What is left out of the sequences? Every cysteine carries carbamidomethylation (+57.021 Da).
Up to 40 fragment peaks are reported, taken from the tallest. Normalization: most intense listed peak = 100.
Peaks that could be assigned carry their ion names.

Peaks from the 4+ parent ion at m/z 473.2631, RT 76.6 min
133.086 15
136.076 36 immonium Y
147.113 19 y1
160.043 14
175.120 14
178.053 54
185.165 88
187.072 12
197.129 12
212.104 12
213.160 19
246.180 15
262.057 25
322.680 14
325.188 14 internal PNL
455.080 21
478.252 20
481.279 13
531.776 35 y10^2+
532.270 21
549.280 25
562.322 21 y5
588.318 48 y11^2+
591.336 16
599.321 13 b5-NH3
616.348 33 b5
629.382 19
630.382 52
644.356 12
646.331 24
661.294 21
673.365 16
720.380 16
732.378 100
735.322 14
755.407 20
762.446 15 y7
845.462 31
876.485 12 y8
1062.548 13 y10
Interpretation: YKPNLVLGENSLDATKK
Estimated confidence: strong, 90%
Close rivals: -
Precursor error: -1.3 ppm; Matched intensity: 26%; Cleavages seen: 7 of 16; From protein: Phosphatidylinositol-3-phosphatase SAC1 (SAC1, P32368); Organism: Saccharomyces cerevisiae; Measured neutral mass: 1889.023 Da; Order taken from the database: Y1-L5, G8-E9, S11-L12, D13-K16

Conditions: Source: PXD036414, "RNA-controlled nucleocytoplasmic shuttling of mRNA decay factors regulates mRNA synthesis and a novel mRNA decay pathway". Species of origin: Saccharomyces cerevisiae. FLAG-tagged Xrn1 interactome affinity purified from yeast, separated by SDS-PAGE, in-gel trypsin digestion, LC-MS/MS on Q Exactive. Experimental condition: treatment: anti-FLAG pull-down (bait Xrn1-FLAG); extract: SDS-PAGE in-gel tryptic digest. Protease used: trypsin. Recorded with HCD fragmentation (instrument: Q Exactive).